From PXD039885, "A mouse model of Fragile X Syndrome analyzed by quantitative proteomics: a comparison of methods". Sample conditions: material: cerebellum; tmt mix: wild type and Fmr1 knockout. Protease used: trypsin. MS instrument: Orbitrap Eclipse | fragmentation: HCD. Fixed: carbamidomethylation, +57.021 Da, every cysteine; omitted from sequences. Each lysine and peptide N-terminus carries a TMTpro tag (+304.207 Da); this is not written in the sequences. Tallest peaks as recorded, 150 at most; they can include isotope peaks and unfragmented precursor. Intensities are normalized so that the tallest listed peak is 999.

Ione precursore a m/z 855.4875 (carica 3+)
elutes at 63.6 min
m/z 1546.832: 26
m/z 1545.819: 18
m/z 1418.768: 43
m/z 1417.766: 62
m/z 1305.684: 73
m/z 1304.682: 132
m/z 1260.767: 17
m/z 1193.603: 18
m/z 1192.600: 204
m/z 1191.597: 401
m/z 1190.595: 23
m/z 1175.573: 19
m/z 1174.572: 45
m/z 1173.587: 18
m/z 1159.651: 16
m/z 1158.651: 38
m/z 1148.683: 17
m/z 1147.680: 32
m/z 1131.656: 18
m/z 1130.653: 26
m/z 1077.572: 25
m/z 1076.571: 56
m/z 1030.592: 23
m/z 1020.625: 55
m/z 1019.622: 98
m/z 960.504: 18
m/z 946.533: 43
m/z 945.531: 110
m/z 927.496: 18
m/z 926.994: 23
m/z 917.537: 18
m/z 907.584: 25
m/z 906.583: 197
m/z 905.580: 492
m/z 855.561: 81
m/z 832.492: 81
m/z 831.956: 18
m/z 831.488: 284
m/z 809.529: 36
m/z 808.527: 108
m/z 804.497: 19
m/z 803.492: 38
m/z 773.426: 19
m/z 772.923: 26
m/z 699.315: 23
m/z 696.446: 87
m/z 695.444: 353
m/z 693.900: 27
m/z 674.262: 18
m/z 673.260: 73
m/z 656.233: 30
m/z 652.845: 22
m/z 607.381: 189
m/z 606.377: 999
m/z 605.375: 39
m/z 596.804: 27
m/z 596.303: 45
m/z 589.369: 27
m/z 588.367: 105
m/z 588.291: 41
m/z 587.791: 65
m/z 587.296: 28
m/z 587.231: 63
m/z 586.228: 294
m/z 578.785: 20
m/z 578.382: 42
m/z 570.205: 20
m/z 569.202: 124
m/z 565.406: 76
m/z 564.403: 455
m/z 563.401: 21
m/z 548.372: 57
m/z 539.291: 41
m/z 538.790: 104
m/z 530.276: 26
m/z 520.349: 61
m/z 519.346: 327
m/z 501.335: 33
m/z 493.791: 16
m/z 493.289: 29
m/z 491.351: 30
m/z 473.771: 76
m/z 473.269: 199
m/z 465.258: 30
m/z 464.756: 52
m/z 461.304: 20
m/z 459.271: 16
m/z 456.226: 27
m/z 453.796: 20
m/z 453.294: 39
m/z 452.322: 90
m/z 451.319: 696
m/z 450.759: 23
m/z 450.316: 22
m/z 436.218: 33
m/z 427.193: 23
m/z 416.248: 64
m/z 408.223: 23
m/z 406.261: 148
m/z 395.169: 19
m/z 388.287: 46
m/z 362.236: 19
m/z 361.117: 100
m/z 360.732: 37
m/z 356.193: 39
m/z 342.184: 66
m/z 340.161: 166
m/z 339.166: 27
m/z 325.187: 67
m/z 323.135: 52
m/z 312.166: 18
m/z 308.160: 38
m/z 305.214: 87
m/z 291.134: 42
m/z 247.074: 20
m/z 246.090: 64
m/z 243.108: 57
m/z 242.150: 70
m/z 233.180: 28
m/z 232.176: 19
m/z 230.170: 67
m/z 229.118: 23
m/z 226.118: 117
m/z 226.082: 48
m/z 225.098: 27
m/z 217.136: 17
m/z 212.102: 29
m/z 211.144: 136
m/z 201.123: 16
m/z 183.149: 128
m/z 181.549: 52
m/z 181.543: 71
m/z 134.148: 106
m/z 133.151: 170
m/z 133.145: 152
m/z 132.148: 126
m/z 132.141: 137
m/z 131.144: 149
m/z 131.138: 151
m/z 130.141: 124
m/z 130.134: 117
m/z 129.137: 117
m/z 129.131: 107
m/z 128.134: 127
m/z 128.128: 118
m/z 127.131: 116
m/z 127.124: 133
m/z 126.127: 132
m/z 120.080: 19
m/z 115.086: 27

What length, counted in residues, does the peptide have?
Its length is 17 residues.

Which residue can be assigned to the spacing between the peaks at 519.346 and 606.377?
Gap: 87.031 | Match: serine (S) | Residue mass: 87.032

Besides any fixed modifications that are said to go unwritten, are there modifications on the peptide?
The answer is no.

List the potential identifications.
TISPQNMDILQNPLMIK
Match confidence: very strong, 99%

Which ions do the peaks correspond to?
126.127: tag reporter, 127.124: tag reporter, 127.131: tag reporter, 128.128: tag reporter, 128.134: tag reporter, 129.131: tag reporter, 129.137: tag reporter, 130.134: tag reporter, 130.141: tag reporter, 131.138: tag reporter, 131.144: tag reporter, 132.141: tag reporter, 132.148: tag reporter, 133.145: tag reporter, 133.151: tag reporter, 134.148: tag reporter, 183.149: internal PL-CO, 201.123: internal IS, 211.144: internal PL, 212.102: internal NP, 226.118: internal PQ, 229.118: internal DI, 242.150: internal LQ, 243.108: internal QN, 246.090: internal NM, 247.074: internal MD, 305.214: cleaved tag, 325.187: internal NPL, 340.161: internal PQN, 342.184: internal PLM, 356.193: internal LQN, 361.117: internal NMD, 406.261: b1, 427.193: internal SPQN, 451.319: y1, 452.322: y1 isotope, 453.294: y5++, 453.796: y5++ isotope, 456.226: internal NPLM, 491.351: a2, 501.335: b2-H2O, 519.346: b2, 520.349: b2 isotope, 564.403: y2, 565.406: y2 isotope, 578.382: a3, 586.228: internal PQNMD, 587.231: internal PQNMD isotope, 588.367: b3-H2O, 589.369: b3-H2O isotope, 606.377: b3, 607.381: b3 isotope, 695.444: y3, 696.446: y3 isotope, 699.315: internal PQNMDI, 803.492: a5, 804.497: a5 isotope, 808.527: y4, 809.529: y4 isotope, 831.488: b5, 832.492: b5 isotope, 905.580: y5, 906.583: y5 isotope, 907.584: y5 2nd isotope, 917.537: a6, 945.531: b6, 946.533: b6 isotope, 1019.622: y6, 1020.625: y6 isotope, 1076.571: b7, 1077.572: b7 isotope, 1130.653: y7-NH3, 1131.656: y7-NH3 isotope, 1147.680: y7, 1148.683: y7 isotope, 1173.587: b8-H2O, 1174.572: b8-NH3, 1175.573: b8-NH3 isotope, 1191.597: b8, 1192.600: b8 isotope, 1193.603: b8 2nd isotope, 1260.767: y8, 1304.682: b9, 1305.684: b9 isotope, 1417.766: b10, 1418.768: b10 isotope, 1545.819: b11, 1546.832: b11 isotope

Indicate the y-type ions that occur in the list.
y1, y2, y3, y4, y5, y6, y7 and y8.

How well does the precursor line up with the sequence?
The theoretical m/z is 855.4860, which gives an error of +1.7 ppm.